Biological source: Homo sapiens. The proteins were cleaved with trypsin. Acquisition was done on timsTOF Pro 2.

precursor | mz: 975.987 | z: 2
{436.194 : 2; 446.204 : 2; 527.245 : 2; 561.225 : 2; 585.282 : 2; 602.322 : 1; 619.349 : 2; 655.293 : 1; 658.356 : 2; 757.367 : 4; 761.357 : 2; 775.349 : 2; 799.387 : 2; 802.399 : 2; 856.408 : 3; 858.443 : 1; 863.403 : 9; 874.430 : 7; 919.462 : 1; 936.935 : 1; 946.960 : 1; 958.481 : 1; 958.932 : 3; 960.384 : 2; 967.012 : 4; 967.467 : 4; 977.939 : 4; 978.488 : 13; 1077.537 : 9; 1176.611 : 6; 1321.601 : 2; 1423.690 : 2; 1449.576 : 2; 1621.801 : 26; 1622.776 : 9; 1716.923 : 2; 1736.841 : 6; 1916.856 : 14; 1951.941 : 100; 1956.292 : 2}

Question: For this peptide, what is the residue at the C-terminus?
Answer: Lysine, i.e. K.

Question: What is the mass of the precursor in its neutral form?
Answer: 1949.959 Da, obtained as 2 × (m/z − 1.00728).

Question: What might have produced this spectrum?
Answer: LTDPTGW[+3.9949]VTIDENTGSIK (probable, 90%)

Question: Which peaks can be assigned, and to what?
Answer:
619.349  y(6)
863.403  y(8)
1077.537  y(10)
1176.611  y(11)
1423.690  y(13)
1621.801  y(15)
1736.841  y(16)
919.462  y(17)++
585.282  b(6)
775.349  b(7)
874.430  b(8)
602.322  y(6)-NH3
958.481  y(9)-H2O
802.399  y(15)-H2O++
856.408  b(8)-H2O
967.467  precursor-NH3++
446.204  int. PTGW[+3.9949]

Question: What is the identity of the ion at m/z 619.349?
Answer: That peak, m/z 619.349, is y(6): the last 6 residues (NTGSIK), charge 1+.

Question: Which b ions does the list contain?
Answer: b6, b7 and b8.